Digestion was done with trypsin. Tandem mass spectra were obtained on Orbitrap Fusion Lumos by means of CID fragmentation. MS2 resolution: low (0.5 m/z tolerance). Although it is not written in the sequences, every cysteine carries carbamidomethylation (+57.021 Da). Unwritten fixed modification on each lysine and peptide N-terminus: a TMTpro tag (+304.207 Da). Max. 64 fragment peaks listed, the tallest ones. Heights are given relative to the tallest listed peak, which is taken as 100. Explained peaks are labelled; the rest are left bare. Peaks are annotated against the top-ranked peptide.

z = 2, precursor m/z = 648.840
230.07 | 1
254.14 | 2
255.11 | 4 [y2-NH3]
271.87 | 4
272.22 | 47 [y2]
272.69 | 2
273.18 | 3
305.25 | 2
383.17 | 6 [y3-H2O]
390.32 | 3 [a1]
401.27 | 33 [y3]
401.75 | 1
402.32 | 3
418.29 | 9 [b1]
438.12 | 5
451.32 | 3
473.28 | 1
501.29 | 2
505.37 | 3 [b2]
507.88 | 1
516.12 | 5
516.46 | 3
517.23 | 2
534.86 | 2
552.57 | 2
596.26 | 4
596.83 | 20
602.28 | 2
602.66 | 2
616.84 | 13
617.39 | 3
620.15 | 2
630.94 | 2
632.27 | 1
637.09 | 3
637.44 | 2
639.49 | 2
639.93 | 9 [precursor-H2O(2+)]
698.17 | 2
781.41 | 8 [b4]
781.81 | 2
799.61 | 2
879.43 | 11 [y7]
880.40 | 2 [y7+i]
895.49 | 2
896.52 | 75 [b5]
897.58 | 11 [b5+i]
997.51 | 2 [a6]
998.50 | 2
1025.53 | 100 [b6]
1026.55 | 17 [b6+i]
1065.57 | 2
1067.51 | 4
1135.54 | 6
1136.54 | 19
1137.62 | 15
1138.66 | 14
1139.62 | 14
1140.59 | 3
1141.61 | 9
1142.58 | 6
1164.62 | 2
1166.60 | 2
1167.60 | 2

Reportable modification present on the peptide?
No.

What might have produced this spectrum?
ISFEDEPR
Assignment confidence: 98%

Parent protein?
Sodium bicarbonate cotransporter 3 (SLC4A7, Q9Y6M7), residues 1197 to 1204.

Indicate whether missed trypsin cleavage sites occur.
None were missed.

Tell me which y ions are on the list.
y2, y3 and y7.